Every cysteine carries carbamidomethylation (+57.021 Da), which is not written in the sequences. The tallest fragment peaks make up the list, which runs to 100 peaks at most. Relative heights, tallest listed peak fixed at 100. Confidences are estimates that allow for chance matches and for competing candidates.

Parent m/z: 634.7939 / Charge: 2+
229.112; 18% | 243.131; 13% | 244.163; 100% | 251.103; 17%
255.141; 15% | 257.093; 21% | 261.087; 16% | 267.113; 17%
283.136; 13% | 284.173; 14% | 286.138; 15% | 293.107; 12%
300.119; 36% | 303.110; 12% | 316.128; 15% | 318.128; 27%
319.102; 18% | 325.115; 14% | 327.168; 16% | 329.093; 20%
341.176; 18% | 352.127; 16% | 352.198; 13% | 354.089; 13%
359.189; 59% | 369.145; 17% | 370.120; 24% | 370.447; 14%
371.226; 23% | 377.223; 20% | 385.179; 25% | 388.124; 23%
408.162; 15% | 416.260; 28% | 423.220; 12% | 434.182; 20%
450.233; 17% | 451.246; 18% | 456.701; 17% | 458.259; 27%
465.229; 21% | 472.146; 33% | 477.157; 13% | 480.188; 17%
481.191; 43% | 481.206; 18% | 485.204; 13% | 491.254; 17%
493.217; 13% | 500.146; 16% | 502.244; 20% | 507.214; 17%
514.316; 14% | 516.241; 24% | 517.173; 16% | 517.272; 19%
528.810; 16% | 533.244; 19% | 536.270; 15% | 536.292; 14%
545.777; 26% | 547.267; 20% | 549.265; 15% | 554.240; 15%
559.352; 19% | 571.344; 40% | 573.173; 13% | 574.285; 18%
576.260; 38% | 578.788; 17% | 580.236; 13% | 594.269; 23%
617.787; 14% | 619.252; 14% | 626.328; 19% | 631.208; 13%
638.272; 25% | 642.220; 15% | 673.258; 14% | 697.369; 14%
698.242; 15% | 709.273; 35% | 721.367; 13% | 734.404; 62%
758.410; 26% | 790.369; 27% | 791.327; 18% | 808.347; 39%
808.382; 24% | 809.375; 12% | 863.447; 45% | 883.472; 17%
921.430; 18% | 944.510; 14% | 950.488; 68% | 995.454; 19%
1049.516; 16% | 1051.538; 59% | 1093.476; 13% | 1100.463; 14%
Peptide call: GCTSEYLVDPK, 99%
Chemical formula: C54H85N13O20S; Precursor mass error: -1.7 ppm; Share of listed intensity explained: 32%; Bonds covered: 8 of 10; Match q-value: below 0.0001; Source protein: Integrin beta-2-like protein (Itgb2l, Q3UV74); Position in protein: 72-82; Taxon: Mus musculus; Residues the ladder does not order: G1-C2, P10-K11
Marked peaks: [(244.163, "y(2)"), (300.119, "TSE-18 internal"), (318.128, "TSE internal"), (319.102, "b(3)"), (341.176, "y(3)-18"), (359.189, "y(3)"), (388.124, "b(4)-18"), (423.220, "y(7)-18(2+)"), (458.259, "y(4)"), (481.191, "TSEY internal"), (517.173, "b(5)-18"), (517.272, "y(9)-18(2+)"), (571.344, "y(5)"), (698.242, "b(6)"), (734.404, "y(6)"), (863.447, "y(7)"), (950.488, "y(8)"), (1051.538, "y(9)")]

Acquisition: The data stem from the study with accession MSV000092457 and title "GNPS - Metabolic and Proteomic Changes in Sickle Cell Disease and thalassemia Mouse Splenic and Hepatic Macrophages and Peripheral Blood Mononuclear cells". The origin of the sample is Mus musculus. Sample conditions: material: spleen macrophages; health: beta-thalassemia; genotype: Hbbth3/+ (heterozygous beta1/beta2 globin deletion). Digested with trypsin. Data acquired on timsTOF Pro 2.